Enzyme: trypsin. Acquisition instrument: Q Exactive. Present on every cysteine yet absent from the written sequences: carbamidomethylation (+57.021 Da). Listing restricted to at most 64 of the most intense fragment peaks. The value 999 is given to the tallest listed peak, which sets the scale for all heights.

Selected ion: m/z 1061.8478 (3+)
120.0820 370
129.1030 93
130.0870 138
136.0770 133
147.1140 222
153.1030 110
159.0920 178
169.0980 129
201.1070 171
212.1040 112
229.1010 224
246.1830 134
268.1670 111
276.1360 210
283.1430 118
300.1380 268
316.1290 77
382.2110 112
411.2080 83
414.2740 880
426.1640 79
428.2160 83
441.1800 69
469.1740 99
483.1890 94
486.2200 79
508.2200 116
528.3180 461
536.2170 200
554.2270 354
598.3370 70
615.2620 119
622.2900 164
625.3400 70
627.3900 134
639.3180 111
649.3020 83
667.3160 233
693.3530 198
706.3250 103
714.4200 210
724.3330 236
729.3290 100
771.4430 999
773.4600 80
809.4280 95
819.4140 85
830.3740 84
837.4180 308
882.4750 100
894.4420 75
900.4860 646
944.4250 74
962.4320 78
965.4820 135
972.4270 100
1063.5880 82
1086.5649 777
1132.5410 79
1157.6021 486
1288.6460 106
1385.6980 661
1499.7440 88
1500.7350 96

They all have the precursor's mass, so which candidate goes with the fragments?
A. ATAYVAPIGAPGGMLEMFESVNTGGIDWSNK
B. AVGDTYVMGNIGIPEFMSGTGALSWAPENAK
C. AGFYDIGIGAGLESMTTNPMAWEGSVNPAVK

Answer: C

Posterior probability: 0.99
Fragment ions:
  120.0820 immonium F
  129.1030 y1-H2O+
  130.0870 y1-NH3+
  136.0770 immonium Y
  147.1140 y1+
  159.0920 immonium W
  169.0980 int PA
  201.1070 int PM-CO
  212.1040 int NP
  229.1010 int PM
  246.1830 y2+
  268.1670 int PAV
  276.1360 b3+
  283.1430 int NPA
  300.1380 int PMA
  316.1290 int WE
  382.2110 int VNPA
  414.2740 y4+
  483.1890 int GFYD
  486.2200 int PMAW
  528.3180 y5+
  536.2170 b5-H2O+
  554.2270 b5+
  615.2620 int PMAWE
  627.3900 y6+
  639.3180 a6+
  649.3020 b6-H2O+
  667.3160 b6+
  693.3530 y13++
  706.3250 b7-H2O+
  714.4200 y7+
  724.3330 b7+
  771.4430 y8+
  809.4280 a8+
  819.4140 b8-H2O+
  837.4180 b8+
  882.4750 y9-H2O+
  894.4420 b9+
  900.4860 y9+
  965.4820 b10+
  1086.5649 y10+
  1157.6021 y11+
  1288.6460 y12+
  1385.6980 y13+
  1499.7440 y14+
  1500.7350 y14+ iso1